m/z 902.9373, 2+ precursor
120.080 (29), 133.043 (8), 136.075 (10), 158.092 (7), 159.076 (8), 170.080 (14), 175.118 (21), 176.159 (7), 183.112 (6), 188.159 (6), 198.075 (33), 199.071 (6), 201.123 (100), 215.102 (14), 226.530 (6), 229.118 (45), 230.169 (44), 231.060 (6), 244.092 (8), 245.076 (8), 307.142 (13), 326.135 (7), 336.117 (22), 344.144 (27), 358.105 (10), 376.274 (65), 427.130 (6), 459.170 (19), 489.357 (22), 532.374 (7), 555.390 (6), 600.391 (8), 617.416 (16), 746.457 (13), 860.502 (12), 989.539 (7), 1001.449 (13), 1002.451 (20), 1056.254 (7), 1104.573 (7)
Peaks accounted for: a(2) (201.123); b(2) (229.118); intact tag (230.169); internal DD (231.060); internal EN (244.092); internal ED (245.076); b(3)-H2O (326.135); b(3) (344.144); y(1) (376.274); b(4) (459.170); y(2) (489.357); y(3)-NH3 (600.391); y(3) (617.416); y(4) (746.457); y(5) (860.502); y(6) (989.539); y(7) (1104.573)
Best candidate: DLDDIEDENEQLK[TMT6plex]
Reliability: secure
Calculated monoisotopic mass: 1803.8577 Da; Precursor error: +1.3 ppm; Matched intensity: 60%; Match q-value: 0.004; Observed mass: 1803.860 Da; Residues whose order the peaks leave open: D1-L2, I5-E6

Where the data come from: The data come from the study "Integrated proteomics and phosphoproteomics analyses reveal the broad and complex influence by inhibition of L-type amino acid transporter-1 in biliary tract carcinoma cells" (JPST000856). The origin of the sample is Homo sapiens. Conditions of this sample: strain: KKU-100; material: biliary tract cancer cells; extract: whole proteome. The proteins had been digested by trypsin. Spectra were acquired on Q Exactive.